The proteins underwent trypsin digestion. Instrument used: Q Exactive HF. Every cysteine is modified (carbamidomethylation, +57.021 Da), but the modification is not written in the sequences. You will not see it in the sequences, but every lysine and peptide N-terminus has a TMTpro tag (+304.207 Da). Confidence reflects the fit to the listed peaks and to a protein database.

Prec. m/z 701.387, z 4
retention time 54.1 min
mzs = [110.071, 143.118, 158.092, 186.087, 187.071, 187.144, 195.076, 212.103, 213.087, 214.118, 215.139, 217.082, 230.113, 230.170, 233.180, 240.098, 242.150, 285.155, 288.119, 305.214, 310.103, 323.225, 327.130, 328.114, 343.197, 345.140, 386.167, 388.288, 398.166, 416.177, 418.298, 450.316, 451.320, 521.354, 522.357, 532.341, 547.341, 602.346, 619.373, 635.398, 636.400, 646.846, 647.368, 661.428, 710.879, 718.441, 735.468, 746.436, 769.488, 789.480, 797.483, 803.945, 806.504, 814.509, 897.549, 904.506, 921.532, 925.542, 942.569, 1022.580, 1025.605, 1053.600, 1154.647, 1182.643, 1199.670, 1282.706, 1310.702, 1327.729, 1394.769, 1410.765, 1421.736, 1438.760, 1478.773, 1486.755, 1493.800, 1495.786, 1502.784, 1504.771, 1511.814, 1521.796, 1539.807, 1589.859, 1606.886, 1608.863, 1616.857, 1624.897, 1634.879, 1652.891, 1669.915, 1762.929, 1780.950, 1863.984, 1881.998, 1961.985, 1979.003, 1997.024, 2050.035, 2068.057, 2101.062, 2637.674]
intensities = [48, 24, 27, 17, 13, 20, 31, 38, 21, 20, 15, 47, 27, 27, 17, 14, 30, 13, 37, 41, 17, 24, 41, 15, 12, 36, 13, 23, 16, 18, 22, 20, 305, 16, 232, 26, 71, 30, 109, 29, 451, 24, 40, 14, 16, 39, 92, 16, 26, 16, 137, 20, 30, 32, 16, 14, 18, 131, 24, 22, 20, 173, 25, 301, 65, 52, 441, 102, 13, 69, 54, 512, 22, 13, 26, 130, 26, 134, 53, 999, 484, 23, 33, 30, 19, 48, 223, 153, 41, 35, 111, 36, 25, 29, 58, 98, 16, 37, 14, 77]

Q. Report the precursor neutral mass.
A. M = (m/z − 1.00728) × 4 = 2801.519 Da.

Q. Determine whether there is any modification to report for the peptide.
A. No, none to report.

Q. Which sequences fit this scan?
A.
1. LELHQQEQQTLQTDAVNAK (confident)

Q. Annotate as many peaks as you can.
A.
110.071	Imm-H
158.092	NA-CO internal
186.087	NA internal
187.071	DA internal
187.144	TL-CO internal
212.103	QT-H2O internal
214.118	VN internal
215.139	TL internal
217.082	TD internal
230.113	QT internal
242.150	LQ internal
285.155	AVN internal
288.119	TDA internal
305.214	intact tag
327.130	QTD-H2O internal
343.197	QTL internal
345.140	QTD internal
386.167	QQE internal
416.177	QTDA internal
418.298	b1+
451.320	y1+
522.357	y2+
547.341	b2+
619.373	y3-NH3+
636.400	y3+
646.846	b8-H2O++
710.879	b9-H2O++
718.441	y4-NH3+
735.468	y4+
769.488	a4+
789.480	y5-NH3+
797.483	b4+
806.504	y5+
897.549	a5+
904.506	y6-NH3+
921.532	y6+
925.542	b5+
1022.580	y7+
1025.605	a6+
1053.600	b6+
1154.647	a7+
1182.643	b7+
1282.706	a8+
1310.702	b8+
1410.765	a9+
1421.736	b9-NH3+
1438.760	b9+
1511.814	a10+
1521.796	b10-H2O+
1539.807	b10+
1624.897	a11+
1634.879	b11-H2O+
1652.891	b11+
1762.929	b12-H2O+
1780.950	b12+
1863.984	b13-H2O+
1881.998	b13+
1979.003	b14-H2O+
1997.024	b14+
2050.035	b15-H2O+
2068.057	b15+